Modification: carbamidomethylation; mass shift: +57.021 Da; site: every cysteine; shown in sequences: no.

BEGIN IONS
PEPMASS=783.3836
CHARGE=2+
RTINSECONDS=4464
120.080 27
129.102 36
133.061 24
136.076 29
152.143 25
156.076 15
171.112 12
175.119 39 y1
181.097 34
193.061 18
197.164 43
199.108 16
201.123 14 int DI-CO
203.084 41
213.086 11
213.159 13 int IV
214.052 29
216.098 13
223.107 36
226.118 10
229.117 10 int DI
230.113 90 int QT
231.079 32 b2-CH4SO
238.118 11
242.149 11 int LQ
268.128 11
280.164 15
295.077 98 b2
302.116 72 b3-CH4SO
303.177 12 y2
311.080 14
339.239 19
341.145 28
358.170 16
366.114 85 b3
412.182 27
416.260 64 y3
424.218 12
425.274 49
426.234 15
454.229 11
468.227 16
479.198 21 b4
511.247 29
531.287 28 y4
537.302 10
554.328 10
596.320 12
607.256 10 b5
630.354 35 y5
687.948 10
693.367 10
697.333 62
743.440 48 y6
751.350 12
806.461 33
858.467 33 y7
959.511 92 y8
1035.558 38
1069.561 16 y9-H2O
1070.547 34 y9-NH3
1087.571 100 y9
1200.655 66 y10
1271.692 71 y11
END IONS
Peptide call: M(ox)M(ox)ALQTDIVDLQR
How sure: very high
PTMs: oxidation on M1 and oxidation on M2; Formula: C64H112N18O23S2; Monoisotopic mass: 1564.7589 Da; Protein's organism: Homo sapiens; Precursor neutral mass: 1564.753 Da; Residues the ladder does not order: none

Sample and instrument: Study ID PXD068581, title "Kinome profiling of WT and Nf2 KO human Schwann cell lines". Material from Homo sapiens was analysed. Conditions of this sample: strain: hTERT ipn02.3 2lambda Schwann cell line; material: cultured Schwann cells; genotype: NF2 knockout; clone: NF2 knockout clone 3; medium: DMEM with 10% fetal bovine serum; extract: multiplexed kinase inhibitor bead (MIB) enrichment. The protease used was trypsin. Mass spectrometer: Q Exactive HF. Fragmentation method: HCD.